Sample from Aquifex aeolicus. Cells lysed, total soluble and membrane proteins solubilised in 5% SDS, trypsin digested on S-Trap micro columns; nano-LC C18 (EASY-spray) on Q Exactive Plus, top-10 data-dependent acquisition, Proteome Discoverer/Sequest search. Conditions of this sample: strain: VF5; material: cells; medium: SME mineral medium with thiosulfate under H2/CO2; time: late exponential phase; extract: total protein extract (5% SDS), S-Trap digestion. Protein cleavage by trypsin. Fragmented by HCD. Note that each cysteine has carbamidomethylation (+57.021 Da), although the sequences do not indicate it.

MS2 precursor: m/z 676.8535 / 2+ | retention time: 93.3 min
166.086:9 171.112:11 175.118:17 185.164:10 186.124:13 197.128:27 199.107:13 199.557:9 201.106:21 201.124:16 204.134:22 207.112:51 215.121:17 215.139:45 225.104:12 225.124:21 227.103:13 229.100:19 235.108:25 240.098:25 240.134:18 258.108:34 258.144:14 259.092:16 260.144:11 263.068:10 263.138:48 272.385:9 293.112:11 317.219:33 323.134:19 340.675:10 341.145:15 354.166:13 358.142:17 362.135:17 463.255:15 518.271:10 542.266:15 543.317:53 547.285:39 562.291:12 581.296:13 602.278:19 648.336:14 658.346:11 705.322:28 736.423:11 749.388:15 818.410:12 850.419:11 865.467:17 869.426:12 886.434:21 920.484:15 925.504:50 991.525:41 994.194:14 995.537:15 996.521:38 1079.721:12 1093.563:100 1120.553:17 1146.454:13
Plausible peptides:
1. KMPMELAYIEK (highly likely, 90%)
Modifications: none
Calculated monoisotopic mass: 1351.6880 Da
Matched intensity: 17%
Bond coverage: 4 of 10
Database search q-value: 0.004
Species: Aquifex aeolicus
Observed mass: 1351.692 Da
Residues whose order the peaks leave open: K1-M2, L6-K11
Matched peaks: 258.144 y2-18 | 260.144 b2 | 547.285 y9^2 | 736.423 y6 | 865.467 y7 | 996.521 y8 | 1093.563 y9